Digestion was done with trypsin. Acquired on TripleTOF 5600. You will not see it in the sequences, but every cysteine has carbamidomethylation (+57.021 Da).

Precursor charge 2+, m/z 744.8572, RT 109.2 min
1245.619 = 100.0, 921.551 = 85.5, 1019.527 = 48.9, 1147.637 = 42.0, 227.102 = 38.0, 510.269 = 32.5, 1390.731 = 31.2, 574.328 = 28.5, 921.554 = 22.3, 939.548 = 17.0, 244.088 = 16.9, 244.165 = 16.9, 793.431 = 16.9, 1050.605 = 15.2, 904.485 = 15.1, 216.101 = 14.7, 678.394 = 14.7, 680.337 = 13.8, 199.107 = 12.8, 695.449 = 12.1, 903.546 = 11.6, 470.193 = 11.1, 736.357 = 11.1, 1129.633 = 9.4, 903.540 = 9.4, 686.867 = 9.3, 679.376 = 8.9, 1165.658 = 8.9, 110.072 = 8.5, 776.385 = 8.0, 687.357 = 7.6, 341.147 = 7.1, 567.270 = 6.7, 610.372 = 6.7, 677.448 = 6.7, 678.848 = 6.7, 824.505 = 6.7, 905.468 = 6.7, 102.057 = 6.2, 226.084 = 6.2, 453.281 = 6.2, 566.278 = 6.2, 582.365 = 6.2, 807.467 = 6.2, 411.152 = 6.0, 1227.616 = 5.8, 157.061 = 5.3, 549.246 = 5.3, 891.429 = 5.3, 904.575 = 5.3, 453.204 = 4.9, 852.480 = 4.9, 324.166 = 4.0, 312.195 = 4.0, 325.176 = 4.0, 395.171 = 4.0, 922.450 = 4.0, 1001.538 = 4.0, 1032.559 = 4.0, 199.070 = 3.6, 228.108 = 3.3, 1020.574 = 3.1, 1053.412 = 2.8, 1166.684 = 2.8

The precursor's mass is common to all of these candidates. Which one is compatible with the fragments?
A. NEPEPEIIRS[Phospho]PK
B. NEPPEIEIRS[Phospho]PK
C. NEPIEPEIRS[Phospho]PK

Select A (NEPEPEIIRS[Phospho]PK). b and y ions matched to peaks: 11 for A, 7 for B and 7 for C.

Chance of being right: 0.99
Fragment matches: int EP-CO 199.107 | a2 216.101 | b2-H2O 226.084 | int EP 227.102 | int EP isotope 228.108 | b2 244.088 | y2 244.165 | b3 341.147 | b4 470.193 | y8++ 510.269 | y4-H2O 549.246 | y9-NH3++ 566.278 | y4 567.270 | y10-H3PO4++ 574.328 | y5-H3PO4 582.365 | y5 680.337 | y6-H3PO4 695.449 | p-NH3++ 736.357 | y6 793.431 | y7-H3PO4 824.505 | y8-H3PO4 921.551 | b8 922.450 | y8-H2O 1001.538 | y8 1019.527 | y9-H3PO4 1050.605 | y10-H3PO4 1147.637 | y10-H2O 1227.616 | y10 1245.619